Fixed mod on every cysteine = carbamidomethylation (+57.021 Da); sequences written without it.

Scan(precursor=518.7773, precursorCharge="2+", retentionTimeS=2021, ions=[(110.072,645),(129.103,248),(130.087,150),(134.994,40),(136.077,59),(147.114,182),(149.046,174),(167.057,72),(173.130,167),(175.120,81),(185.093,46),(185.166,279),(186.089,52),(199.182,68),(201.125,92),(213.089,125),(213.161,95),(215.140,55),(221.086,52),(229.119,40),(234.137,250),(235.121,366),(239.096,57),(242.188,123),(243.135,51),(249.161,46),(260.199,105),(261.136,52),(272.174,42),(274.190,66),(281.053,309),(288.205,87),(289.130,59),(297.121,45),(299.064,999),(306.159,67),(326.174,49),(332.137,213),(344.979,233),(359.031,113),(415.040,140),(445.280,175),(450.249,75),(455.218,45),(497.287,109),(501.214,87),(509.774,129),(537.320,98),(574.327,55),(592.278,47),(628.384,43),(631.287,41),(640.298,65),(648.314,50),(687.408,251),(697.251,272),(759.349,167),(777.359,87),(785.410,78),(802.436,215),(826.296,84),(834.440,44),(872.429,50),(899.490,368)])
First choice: HPDLEGQLK, probability 0.99
Modified residues: none; Molecular formula: C45H73N13O15; Theoretical neutral mass: 1035.5349 Da; Error: +5.0 ppm; Source protein: UDP-glucose:glycoprotein glucosyltransferase 1 (UGGT1, Q9NYU2); Taxon: Homo sapiens; Order not shown by the fragments: G6-Q7
Explained peaks:
ion	m/z
H immonium	110.072
y8	899.490
b2	235.121
y6	687.408
y1-H2O	129.103
y7	802.436
b3-H2O	332.137
y1	147.114
y4	445.280
b7-H2O	759.349
y1-NH3	130.087
prec-H2O++	509.774
y2-H2O	242.188
y2	260.199
b7	777.359
y7-NH3	785.410
y8++	450.249
int PDLEGQ	640.298
y5	574.327
b8-H2O	872.429
int PDL	326.174
b5	592.278
int PDLE	455.218
b6-H2O	631.287

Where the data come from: The sample was taken from Homo sapiens. Fragmented by HCD.